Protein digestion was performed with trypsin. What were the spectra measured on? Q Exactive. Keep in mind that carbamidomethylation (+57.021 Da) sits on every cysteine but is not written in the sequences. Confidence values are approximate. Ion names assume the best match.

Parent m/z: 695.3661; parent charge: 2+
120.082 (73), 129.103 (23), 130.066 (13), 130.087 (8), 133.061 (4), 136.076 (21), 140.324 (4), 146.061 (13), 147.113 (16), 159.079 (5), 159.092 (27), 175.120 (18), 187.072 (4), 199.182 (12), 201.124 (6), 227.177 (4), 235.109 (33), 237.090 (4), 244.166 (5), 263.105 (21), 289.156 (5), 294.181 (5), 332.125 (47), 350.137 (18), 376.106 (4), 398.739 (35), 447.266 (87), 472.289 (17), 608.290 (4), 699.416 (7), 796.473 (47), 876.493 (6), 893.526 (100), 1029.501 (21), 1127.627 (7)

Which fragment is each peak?
175.120,y(1) +R
472.289,y(4) +PSL
699.416,y(7) +GGI
796.473,y(8) +P
398.739,y(8)(2+)
893.526,y(9) +P
447.266,y(9)(2+)
1127.627,y(11) +SF
263.105,b(2) +DF
350.137,b(3) +S
876.493,y(9)-17
332.125,b(3)-18
235.109,a(2)
201.124,SL internal
120.082,F immonium

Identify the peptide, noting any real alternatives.
1. DFSFPPGGIPSLR (99%)

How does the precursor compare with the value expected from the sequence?
By calculation the m/z is 695.3617, which means an error of +6.3 ppm.